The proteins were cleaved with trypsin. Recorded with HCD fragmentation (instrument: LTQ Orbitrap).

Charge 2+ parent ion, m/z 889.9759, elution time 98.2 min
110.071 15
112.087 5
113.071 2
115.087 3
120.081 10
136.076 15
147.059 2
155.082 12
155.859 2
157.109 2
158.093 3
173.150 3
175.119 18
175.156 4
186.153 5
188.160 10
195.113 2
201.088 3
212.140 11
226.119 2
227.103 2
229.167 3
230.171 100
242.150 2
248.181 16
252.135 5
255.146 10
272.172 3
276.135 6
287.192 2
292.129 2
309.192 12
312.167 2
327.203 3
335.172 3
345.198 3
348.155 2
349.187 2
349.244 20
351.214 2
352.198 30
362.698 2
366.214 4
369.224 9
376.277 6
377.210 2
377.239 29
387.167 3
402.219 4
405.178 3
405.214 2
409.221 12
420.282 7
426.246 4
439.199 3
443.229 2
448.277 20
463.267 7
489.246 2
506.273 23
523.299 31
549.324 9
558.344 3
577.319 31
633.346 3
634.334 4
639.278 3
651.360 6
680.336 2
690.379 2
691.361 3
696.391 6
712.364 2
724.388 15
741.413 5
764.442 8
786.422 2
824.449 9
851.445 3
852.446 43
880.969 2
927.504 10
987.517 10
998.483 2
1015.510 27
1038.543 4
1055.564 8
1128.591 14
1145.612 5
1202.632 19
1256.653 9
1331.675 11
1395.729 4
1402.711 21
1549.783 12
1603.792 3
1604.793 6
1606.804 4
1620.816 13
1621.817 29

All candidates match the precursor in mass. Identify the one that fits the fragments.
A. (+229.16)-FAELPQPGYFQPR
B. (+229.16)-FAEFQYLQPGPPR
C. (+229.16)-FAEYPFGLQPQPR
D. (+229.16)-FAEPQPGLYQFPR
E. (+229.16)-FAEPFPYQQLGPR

Choose B, (+229.16)-FAEFQYLQPGPPR. Matched b and y ions by option: 8 for A, 20 for B, 8 for C, 8 for D and 8 for E.

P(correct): 0.99
Ions assigned:
112.087	R-NH3 immonium
120.081	F immonium
136.076	Y immonium
155.082	int(PG)
157.109	y1-H2O
158.093	y1-NH3
175.119	y1
195.113	int(PP)
201.088	int(AE)
226.119	int(QP)
230.171	intact tag
242.150	int(LQ)
252.135	int(PGP)
255.146	y2-NH3
272.172	y2
276.135	int(FQ)
292.129	int(QY)
348.155	int(AEF)
349.187	int(PGPP)
349.244	a1
351.214	y3-H2O
352.198	y3-NH3
369.224	y3
377.239	b1
387.167	int(EFQ-H2O)
405.178	int(EFQ)
405.214	int(QYL)
409.221	y4-NH3
420.282	a2
426.246	y4
439.199	int(FQY)
448.277	b2
506.273	y5-NH3
523.299	y5
549.324	a3
577.319	b3
634.334	y6-NH3
651.360	y6
696.391	a4
724.388	b4
764.442	y7
824.449	a5
852.446	b5
880.969	p-H2O++
927.504	y8
987.517	a6
998.483	b6-NH3
1015.510	b6
1038.543	y9-NH3
1055.564	y9
1128.591	b7
1202.632	y10
1256.653	b8
1331.675	y11
1402.711	y12